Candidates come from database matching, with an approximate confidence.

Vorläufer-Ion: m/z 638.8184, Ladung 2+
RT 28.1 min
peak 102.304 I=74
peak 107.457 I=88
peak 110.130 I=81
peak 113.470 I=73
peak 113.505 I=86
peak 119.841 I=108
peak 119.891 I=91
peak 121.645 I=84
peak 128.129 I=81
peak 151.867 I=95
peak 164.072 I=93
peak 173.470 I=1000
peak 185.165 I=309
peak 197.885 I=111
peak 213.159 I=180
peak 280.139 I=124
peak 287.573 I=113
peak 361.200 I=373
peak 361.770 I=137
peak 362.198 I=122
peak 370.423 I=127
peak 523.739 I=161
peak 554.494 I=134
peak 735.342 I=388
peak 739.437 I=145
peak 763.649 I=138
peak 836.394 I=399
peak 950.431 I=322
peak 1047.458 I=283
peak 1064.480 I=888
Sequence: VLNNTSTADWR
How sure: 99%
Elemental formula: C54H85N17O19
Share of listed intensity explained: 52%
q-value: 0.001
Protein: Eukaryotic translation initiation factor 3 subunit D (moe1, B6K316)
Position in protein: 425-435
Organism: Schizosaccharomyces japonicus
Neutral mass: 1275.622 Da
Residues whose order the peaks leave open: V1-L2, S6-D9, W10-R11
Annotated peaks: y2 at 361.200, y6 at 735.342, y7 at 836.394, y8 at 950.431, y9 at 1064.480, b2 at 213.159, y9-NH3 at 1047.458, y9-H2O^2 at 523.739, a2 at 185.165

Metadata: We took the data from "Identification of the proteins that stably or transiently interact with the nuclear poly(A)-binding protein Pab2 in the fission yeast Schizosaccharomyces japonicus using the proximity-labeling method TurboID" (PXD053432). Organism of origin: Schizosaccharomyces japonicus. Experimental condition: material: vegetative cells; genotype: parental strain (untagged); treatment: no bait (parental control); extract: streptavidin enrichment of biotinylated proteins. Protein cleavage by trypsin. Recorded with HCD fragmentation (instrument: Orbitrap Fusion).